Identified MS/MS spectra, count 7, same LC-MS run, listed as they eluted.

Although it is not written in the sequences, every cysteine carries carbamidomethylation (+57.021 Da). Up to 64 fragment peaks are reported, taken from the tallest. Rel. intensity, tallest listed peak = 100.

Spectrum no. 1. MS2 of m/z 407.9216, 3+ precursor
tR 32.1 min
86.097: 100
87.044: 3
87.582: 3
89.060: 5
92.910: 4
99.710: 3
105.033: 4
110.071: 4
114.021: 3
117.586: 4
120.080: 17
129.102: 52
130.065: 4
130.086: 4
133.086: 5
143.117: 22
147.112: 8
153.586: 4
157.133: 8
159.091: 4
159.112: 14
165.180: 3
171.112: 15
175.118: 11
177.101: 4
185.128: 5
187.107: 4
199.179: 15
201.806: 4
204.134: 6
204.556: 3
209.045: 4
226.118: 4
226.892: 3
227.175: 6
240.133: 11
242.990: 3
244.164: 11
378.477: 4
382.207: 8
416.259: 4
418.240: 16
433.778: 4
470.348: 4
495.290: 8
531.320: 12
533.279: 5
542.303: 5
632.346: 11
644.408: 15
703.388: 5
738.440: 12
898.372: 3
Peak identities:
147.112  y1 +K
244.164  y2 +P
738.440  y8
433.778  y9^2+ +K
227.175  b2 +II
129.102  y1-H2O
130.086  y1-NH3
199.179  a2
226.118  internal PGA
382.207  internal PGAGV
495.290  internal PGAGVL
86.097  Imm-L/I
Sequences that fit:
#1 IIEKPGAGVLPK - strong
Chemical formula: C57H100N14O15; Mass error: -5.1 ppm; Matched intensity: 46%; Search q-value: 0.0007; Organism: Nitrospira moscoviensis; Order taken from the database: P5-L10

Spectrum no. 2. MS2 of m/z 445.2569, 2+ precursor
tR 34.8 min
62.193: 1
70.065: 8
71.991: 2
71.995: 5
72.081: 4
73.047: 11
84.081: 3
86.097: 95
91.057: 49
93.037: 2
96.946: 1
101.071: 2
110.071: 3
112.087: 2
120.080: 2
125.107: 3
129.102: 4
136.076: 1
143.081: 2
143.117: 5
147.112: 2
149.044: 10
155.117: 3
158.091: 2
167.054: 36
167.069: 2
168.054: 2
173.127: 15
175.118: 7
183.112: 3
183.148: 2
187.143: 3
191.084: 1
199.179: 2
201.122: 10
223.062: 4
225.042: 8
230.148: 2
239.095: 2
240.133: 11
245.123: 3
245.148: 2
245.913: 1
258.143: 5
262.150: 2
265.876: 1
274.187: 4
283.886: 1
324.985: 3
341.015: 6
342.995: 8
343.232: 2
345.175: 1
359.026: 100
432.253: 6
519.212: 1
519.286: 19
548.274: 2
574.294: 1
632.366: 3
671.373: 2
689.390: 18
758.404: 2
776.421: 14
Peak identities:
175.118  y1 +R
262.150  y2 +S
432.253  y4 +GL
519.286  y5 +S
632.366  y6 +L
689.390  y7 +G
776.421  y8 +S
201.122  b2 +LS
258.143  b3 +G
158.091  y1-NH3
245.123  y2-NH3
671.373  y7-H2O
758.404  y8-H2O
183.112  b2-H2O
240.133  b3-H2O
173.127  a2
230.148  a3
345.175  internal SGLS
86.097  Imm-L/I
112.087  Imm-R-NH3
Sequences that fit:
#1 LSGLSGLSR - very strong
Chemical formula: C37H68N12O13; Mass error: -4.1 ppm; Matched intensity: 41%; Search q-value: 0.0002; Organism: Nitrospira moscoviensis; Order taken from the database: G6-L7

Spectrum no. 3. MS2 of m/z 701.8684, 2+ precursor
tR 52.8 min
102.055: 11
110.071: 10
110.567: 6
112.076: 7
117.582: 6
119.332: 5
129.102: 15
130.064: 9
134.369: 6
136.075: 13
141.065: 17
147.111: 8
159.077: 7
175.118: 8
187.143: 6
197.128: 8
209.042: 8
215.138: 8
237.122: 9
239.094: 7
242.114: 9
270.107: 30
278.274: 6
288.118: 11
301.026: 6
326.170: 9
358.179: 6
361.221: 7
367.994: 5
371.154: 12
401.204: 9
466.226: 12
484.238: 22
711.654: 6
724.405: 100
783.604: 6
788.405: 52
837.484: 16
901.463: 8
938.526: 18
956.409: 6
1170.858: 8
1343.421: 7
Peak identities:
175.118  y1 +R
788.405  y7
159.077  b2 +GT
288.118  b3 +E
401.204  b4 +L
724.405  y7-CH4SO
141.065  b2-H2O
270.107  b3-H2O
484.238  b5-H2O
358.179  internal PIM(ox)
102.055  Imm-E
Sequences that fit:
#1 GTELTIPIM(ox)AQGR - strong
Chemical formula: C59H103N17O20S; Mass error: -4.5 ppm; Matched intensity: 50%; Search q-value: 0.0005; Organism: Nitrospira moscoviensis; Order taken from the database: G1-T2, T5-I6, P7-G12

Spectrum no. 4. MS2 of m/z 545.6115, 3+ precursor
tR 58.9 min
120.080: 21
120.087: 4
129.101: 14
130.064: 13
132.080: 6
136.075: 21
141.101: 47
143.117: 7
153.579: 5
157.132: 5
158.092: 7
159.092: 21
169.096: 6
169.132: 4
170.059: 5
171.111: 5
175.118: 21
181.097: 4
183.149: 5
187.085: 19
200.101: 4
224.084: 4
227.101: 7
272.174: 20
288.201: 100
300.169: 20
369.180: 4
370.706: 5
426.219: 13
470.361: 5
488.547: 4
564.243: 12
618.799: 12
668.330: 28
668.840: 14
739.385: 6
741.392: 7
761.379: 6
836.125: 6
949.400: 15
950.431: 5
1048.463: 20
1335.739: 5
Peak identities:
175.118  y1 +R
288.201  y2 +L
426.219  y6^2+
618.799  y10^2+
668.330  y11^2+ +V
761.379  y12^2+ +W
300.169  b2 +LW
158.092  y1-NH3
272.174  a2
143.117  internal VA-CO
171.111  internal VA
200.101  internal AQ
136.075  Imm-Y
159.092  Imm-W
Sequences that fit:
#1 LWVAAQDYREDLR - very strong
Chemical formula: C73H111N21O22; Mass error: -5.2 ppm; Matched intensity: 51%; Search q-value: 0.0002; Organism: Nitrospira moscoviensis; Order taken from the database: A4-D7, Y8-D11

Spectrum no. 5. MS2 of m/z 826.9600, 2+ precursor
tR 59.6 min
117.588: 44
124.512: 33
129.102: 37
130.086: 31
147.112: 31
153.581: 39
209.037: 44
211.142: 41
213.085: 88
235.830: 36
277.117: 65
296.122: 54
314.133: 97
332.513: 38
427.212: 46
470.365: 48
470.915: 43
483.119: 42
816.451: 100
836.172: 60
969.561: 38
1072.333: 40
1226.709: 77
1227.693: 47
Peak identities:
147.112  y1 +K
816.451  y8
1226.709  y12
211.142  b2 +IP
427.212  b4 +DT
129.102  y1-H2O
130.086  y1-NH3
296.122  internal PDT-H2O
314.133  internal PDT
Sequences that fit:
#1 IPDTPITVGQAQTAIK - strong
Chemical formula: C73H125N19O24; Mass error: -5.5 ppm; Matched intensity: 42%; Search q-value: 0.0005; Organism: Nitrospira moscoviensis; Order taken from the database: I1-P2, D3-T4, P5-V8, G9-I15

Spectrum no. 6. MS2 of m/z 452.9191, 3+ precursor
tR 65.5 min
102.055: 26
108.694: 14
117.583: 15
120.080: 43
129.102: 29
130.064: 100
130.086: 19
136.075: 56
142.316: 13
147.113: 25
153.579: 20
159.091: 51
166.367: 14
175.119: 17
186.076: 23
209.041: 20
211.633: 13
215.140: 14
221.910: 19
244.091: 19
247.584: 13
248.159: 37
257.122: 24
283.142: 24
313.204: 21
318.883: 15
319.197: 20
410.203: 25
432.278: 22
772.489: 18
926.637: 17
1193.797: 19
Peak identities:
147.113  y1 +K
248.159  y2 +T
319.197  y3 +A
432.278  y4 +L
257.122  b3 +ANA
129.102  y1-H2O
130.086  y1-NH3
410.203  b5-NH3
102.055  Imm-E
Sequences that fit:
#1 ANAAVAALNELATK - strong
Chemical formula: C58H101N17O20; Mass error: -4.0 ppm; Matched intensity: 28%; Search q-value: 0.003; Organism: Nitrospira moscoviensis; Order taken from the database: A1-A3, A4-E10

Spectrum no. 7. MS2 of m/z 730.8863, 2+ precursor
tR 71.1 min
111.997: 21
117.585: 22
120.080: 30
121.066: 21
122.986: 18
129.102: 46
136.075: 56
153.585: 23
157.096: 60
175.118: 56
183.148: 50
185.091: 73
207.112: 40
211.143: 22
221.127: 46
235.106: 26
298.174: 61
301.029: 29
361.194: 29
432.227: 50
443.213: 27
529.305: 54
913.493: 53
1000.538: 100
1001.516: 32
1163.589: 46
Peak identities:
175.118  y1 +R
529.305  y5
913.493  y9
1000.538  y10 +S
1163.589  y11 +Y
185.091  b2 +SP
298.174  b3 +L
157.096  a2
183.148  internal PL-CO
211.143  internal PL
136.075  Imm-Y
Sequences that fit:
#1 SPLYSGVIDSIGPR - strong
Chemical formula: C65H105N17O21; Mass error: -6.2 ppm; Matched intensity: 58%; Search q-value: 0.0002; Organism: Nitrospira moscoviensis; Order taken from the database: S1-P2, G6-D9, S10-P13

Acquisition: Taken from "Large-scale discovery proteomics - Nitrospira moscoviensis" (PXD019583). Sample source (organism): Nitrospira moscoviensis. Protein cleavage by trypsin. Note that the instrument was Q Exactive.